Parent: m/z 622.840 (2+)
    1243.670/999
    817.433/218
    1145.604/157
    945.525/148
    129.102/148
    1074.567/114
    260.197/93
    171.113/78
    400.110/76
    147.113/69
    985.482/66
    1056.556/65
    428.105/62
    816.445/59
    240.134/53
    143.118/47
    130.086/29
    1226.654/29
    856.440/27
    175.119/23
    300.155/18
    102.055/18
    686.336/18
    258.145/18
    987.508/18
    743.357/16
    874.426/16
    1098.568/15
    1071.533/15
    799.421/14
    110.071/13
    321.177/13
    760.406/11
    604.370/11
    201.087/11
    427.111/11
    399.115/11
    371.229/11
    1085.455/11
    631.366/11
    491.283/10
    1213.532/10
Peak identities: 102.06: E immonium, 129.10: y(1)-H2O, 130.09: y(1)-NH3, 143.12: a(2), 147.11: y(1), 171.11: b(2), 201.09: int(AE), 240.13: int(EK-H2O), 258.15: int(EK), 260.20: y(2), 300.16: b(3), 371.23: y(3)-H2O, 631.37: y(5), 743.36: b(7), 760.41: y(6), 799.42: y(7)-H2O, 817.43: y(7), 856.44: b(8), 945.53: y(8), 985.48: b(9), 1056.56: y(9)-H2O, 1074.57: y(9), 1098.57: b(10), 1145.60: y(10)
Possible sequences:
- VAEKGEELELK, 0.99
Modifications: none
Calculated monoisotopic mass: 1243.6660 Da
Backbone bonds with an ion: 10 of 10
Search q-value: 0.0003
Neutral mass: 1243.665 Da
Order taken from the database: none

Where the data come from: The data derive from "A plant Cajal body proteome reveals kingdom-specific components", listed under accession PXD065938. The sample under study is from Nicotiana benthamiana. Digestion of the proteins employed trypsin. Fragments with a clear isotope pattern were recalculated as singly charged ions.